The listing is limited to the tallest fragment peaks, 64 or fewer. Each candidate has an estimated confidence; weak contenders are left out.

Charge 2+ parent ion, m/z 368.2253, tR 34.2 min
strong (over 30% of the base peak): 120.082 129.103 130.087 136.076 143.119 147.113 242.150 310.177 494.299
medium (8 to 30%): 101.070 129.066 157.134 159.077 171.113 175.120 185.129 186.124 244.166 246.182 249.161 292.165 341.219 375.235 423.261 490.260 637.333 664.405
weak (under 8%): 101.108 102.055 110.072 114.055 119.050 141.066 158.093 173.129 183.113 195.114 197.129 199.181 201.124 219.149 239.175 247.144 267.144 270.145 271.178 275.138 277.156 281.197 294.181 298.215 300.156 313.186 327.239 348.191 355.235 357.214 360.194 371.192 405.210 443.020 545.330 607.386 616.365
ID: AGIALYK
P(correct): 0.75
Other candidates: AGLAIYK (confidence 0.25)
The sequence fits with Ile and with Leu.
Precursor neutral mass: 734.436 Da
Fragment assignments (best match): 101.070 is a2, 101.108 is Imm-K, 129.066 is b2, 129.103 is y1-H2O, 130.087 is y1-NH3, 136.076 is Imm-Y, 143.119 is int GI-CO, 147.113 is y1, 157.134 is int IA-CO, 171.113 is int GI, 185.129 is int IA, 242.150 is b3, 249.161 is int LY-CO, 277.156 is int LY, 292.165 is y2-H2O, 298.215 is int IAL, 310.177 is y2, 313.186 is b4, 348.191 is int ALY, 355.235 is int GIAL, 423.261 is y3, 494.299 is y4, 607.386 is y5, 664.405 is y6

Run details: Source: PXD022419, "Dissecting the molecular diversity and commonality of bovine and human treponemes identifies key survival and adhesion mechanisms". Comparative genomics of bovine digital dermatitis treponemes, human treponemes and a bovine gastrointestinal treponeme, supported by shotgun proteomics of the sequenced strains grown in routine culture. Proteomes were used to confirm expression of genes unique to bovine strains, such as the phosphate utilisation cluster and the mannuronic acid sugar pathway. The sample: material: cell pellet. Cleavage enzyme: trypsin. The peptides were measured on Q Exactive.